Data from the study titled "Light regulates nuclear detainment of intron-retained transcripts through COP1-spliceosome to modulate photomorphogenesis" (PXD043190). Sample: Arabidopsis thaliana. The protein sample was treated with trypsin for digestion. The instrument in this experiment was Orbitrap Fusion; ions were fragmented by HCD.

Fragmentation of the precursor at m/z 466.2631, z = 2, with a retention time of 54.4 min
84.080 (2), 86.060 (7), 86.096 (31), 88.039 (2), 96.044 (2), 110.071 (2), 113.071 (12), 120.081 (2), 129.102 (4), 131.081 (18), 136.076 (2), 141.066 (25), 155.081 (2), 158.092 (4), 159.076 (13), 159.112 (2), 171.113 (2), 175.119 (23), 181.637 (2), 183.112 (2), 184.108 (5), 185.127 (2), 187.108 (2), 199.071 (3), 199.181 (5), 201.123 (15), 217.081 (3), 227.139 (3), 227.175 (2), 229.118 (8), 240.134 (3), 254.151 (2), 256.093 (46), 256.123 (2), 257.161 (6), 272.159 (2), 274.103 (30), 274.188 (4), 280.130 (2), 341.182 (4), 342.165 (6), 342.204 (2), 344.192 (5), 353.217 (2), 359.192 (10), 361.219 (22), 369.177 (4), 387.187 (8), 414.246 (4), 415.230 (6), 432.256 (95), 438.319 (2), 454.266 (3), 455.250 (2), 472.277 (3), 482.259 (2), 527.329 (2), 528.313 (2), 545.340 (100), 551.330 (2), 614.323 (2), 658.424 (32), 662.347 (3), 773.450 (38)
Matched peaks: 175.119 is y1+ +R; 274.188 is y2+ +V; 361.219 is y3+ +S; 432.256 is y4+ +A; 545.340 is y5+ +L; 658.424 is y6+ +L; 773.450 is y7+ +D; 159.076 is b2+ +GT; 274.103 is b3+ +D; 387.187 is b4+ +L; 158.092 is y1-NH3+; 257.161 is y2-NH3+; 344.192 is y3-NH3+; 414.246 is y4-H2O+; 415.230 is y4-NH3+; 527.329 is y5-H2O+; 528.313 is y5-NH3+; 141.066 is b2-H2O+; 256.093 is b3-H2O+; 369.177 is b4-H2O+; 482.259 is b5-H2O+; 131.081 is a2+; 359.192 is a4+; 159.112 is internal SV-CO; 185.127 is internal LA; 187.108 is internal SV; 199.071 is internal TD-H2O; 199.181 is internal LL-CO; 201.123 is internal DL-CO; 217.081 is internal TD; 227.175 is internal LL; 229.118 is internal DL; 254.151 is internal LAS-H2O; 272.159 is internal LAS; 342.204 is internal DLL; 86.096 is imm L/I; 88.039 is imm D
Shortlist: {"GTDLLASVR": "secure"}
Modifications: none | Elemental formula: C39H70N12O14 | Precursor mass error: -1.9 ppm | Bond coverage: 7 of 8 | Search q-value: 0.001